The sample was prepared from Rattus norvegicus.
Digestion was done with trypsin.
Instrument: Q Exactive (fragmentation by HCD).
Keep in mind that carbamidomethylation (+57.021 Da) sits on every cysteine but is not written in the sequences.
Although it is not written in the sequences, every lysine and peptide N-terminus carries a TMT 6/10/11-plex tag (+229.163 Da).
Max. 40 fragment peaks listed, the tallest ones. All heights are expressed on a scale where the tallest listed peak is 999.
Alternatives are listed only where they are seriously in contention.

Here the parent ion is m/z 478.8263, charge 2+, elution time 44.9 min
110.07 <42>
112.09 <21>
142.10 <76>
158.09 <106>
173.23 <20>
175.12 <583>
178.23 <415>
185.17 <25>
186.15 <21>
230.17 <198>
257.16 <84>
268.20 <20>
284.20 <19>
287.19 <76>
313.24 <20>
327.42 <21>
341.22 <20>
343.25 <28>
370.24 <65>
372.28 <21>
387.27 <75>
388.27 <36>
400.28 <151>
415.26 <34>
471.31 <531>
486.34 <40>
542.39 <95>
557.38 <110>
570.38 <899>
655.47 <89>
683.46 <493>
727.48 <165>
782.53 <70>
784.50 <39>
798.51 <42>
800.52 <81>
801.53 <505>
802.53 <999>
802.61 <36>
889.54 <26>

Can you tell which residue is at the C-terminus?
Arginine, symbol R.

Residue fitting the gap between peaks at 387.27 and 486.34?
Difference 99.07, in line with valine (V) (residue mass 99.07).

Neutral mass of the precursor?
955.638 Da, i.e. (m/z − 1.00728) × 2.

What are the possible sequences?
{"GLAVLVR": "99%"}

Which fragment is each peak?
ion	m/z
R-17 immonium	112.09
y1-17	158.09
y1	175.12
whole tag	230.17
y2-17	257.16
int. LAV	284.20
b1	287.19
y3-17	370.24
a2	372.28
y3	387.27
b2	400.28
b3	471.31
y4	486.34
a4	542.39
y5	557.38
b4	570.38
a5	655.47
b5	683.46
b6	782.53

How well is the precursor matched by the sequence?
Error -0.1 ppm vs. calculated m/z 478.8263.

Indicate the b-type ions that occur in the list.
b1, b2, b3, b4, b5 and b6.